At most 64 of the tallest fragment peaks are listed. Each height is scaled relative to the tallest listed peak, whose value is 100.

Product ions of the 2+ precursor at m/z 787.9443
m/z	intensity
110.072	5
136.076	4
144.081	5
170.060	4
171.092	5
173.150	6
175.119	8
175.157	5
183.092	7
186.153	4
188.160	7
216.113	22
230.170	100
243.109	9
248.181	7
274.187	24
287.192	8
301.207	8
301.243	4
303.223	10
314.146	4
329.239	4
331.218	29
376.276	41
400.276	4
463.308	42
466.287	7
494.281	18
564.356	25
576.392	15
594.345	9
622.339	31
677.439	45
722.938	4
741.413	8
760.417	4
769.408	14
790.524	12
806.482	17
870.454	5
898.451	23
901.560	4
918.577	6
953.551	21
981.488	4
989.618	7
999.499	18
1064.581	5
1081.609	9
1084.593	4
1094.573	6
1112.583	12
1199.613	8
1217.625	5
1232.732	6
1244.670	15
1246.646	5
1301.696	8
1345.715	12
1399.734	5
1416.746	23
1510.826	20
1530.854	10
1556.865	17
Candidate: [+229.1629]-TYQFETLSK[+229.1629]
Assignment confidence: 99%
Chemical formula: C67[13C]8H117N13[15N]2O21; Monoisotopic mass: 1573.8758 Da; Mass error: -1.1 ppm; Intensity explained: 62%; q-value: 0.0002; Source protein: DNA polymerase IV (dinB, P63991); Precursor neutral mass: 1573.874 Da
Peaks accounted for: 230.170 (intact tag); 677.439 (y(4)); 463.308 (y(2)); 376.276 (y(1)); 622.339 (b(3)); 331.218 (b(1)); 898.451 (b(5)); 953.551 (y(6)); 999.499 (b(6)); 494.281 (b(2)); 806.482 (y(5)); 1244.670 (y(8)); 576.392 (y(3)); 769.408 (b(4)); 1112.583 (b(7)); 303.223 (a(1)); 1081.609 (y(7)); 594.345 (a(3)); 1199.613 (b(8)); 741.413 (a(4)); 466.287 (a(2)); 1094.573 (b(7)-H2O); 870.454 (a(5)); 1064.581 (y(7)-NH3); 136.076 (imm(Y)); 981.488 (b(6)-H2O); 1084.593 (a(7))

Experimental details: Sample source (organism): Staphylococcus aureus. Recorded for this sample: tmt mix: ticagrelor doses and temperatures (2D thermal proteome profiling). The digestion used trypsin. Spectrometer: Q Exactive.